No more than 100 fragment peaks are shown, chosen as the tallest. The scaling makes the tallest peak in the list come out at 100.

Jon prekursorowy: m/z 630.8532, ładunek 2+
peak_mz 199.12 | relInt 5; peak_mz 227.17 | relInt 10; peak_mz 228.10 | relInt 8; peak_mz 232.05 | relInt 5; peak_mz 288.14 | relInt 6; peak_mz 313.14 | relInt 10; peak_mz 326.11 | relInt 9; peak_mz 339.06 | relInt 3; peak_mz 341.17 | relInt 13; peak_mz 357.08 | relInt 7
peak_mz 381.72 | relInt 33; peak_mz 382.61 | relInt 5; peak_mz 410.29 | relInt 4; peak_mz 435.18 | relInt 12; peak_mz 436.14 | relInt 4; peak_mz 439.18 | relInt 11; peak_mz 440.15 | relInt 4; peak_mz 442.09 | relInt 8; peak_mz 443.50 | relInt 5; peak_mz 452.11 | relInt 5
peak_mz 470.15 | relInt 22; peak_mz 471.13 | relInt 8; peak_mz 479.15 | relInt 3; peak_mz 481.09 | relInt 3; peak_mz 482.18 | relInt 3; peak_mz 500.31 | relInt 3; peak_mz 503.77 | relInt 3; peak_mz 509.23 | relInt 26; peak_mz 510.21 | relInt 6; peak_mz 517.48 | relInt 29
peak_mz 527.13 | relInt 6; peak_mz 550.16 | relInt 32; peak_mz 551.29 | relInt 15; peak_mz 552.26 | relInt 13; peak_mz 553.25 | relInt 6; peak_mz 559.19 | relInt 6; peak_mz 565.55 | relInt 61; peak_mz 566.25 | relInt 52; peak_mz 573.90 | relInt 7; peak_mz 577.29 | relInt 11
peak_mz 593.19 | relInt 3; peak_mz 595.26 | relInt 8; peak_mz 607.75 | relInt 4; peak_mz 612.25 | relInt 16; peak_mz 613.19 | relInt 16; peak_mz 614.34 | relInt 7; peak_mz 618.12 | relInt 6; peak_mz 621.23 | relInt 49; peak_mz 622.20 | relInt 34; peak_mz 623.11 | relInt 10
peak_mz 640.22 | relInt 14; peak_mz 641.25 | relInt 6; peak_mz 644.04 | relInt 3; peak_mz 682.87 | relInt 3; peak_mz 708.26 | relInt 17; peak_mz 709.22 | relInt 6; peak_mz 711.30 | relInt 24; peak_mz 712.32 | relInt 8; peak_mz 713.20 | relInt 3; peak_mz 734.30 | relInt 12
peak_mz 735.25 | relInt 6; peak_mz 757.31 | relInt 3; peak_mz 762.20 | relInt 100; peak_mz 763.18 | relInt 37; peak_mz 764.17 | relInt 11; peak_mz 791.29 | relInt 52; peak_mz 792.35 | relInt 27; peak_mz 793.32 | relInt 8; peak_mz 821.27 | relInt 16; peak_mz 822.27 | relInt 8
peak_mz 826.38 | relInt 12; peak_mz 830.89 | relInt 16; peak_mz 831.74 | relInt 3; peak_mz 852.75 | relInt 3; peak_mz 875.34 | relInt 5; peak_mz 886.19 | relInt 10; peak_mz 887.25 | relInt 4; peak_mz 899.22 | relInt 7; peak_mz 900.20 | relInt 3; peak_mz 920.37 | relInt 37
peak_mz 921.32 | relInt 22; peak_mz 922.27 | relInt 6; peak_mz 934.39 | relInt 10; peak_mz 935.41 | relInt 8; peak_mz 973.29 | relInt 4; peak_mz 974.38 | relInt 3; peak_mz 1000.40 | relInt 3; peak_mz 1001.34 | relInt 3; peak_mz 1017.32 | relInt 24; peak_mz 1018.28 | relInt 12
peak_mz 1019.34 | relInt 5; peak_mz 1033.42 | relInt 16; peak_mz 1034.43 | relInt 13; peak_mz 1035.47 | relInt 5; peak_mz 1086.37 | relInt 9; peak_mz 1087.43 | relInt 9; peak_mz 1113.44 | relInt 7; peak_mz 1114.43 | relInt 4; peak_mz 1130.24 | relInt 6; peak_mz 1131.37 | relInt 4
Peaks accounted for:
ion	m/z
y2	288.14
y3	435.18
y4	550.16
y5	621.23
y6	734.30
y7	791.29
y8	920.37
y9	1033.42
y9^2+	517.48
b4	341.17
b5	470.15
b6	527.13
b7	640.22
b8	711.30
b9	826.38
b10	973.29
b11	1086.37
b5-H2O	452.11
b6-H2O	509.23
a4	313.14
a5	442.09
a7	612.25
y3 13C	436.14
b5 13C	471.13
b6-H2O 13C	510.21
y4 13C	551.29
b7 13C	641.25
b8 13C	712.32
y6 13C	735.25
y7 13C	792.35
y8 13C	921.32
b10 13C	974.38
y9 13C	1034.43
Peptide: GGLIEGIADFIR, probability 0.99
Monoisotopic mass: 1259.6874 Da
Error: +3.5 ppm
Intensity explained: 42%
Measured neutral mass: 1259.692 Da
Residues whose order the peaks leave open: G1-L3

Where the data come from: Untargeted LC-MS runs of samples labelled Opuntia (prickly pear cactus), in two groups coded E and EndoR that were acquired on different occasions. Protein digestion was performed with trypsin. Fragmentation mode: CID. Fragment tolerance: 0.5 m/z.